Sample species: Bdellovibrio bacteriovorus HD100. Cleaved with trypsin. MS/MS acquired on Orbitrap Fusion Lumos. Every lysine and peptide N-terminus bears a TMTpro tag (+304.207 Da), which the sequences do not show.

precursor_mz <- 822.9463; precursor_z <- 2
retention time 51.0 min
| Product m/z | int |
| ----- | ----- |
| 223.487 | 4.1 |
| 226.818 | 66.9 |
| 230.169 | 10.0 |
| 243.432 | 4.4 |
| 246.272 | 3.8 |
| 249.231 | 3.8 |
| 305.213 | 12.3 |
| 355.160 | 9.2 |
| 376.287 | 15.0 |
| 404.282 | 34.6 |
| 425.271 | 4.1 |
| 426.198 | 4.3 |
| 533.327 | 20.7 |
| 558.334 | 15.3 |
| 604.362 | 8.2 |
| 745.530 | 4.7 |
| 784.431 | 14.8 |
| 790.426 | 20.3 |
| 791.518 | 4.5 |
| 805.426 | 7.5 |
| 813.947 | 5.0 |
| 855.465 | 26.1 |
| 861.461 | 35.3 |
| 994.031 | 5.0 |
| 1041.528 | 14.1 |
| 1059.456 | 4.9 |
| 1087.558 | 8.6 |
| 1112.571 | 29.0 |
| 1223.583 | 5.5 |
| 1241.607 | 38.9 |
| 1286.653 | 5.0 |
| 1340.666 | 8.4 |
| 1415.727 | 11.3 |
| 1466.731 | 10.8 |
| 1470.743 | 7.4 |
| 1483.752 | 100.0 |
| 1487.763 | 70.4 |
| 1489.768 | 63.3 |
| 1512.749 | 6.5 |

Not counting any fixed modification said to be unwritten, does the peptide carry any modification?
Nope.

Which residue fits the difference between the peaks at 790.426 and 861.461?
The residue matching the gap of 71.035 is alanine (A), residue mass 71.037.

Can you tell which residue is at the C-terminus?
Arginine (R).

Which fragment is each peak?
558.334 y5
784.431 y7
855.465 y8
1041.528 y10
1112.571 y11
1241.607 y12
404.282 b1
533.327 b2
604.362 b3
790.426 b5
861.461 b6
1087.558 b8
1286.653 b10
376.287 a1
813.947 precursor-H2O^2
355.160 internal PEQ
426.198 internal APEQ
305.213 whole tag

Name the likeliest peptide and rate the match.
VEAGEAPEQALAR - 99%

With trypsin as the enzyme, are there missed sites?
No, none.

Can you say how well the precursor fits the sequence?
Theoretical m/z = 822.9474, thus error = -1.4 ppm.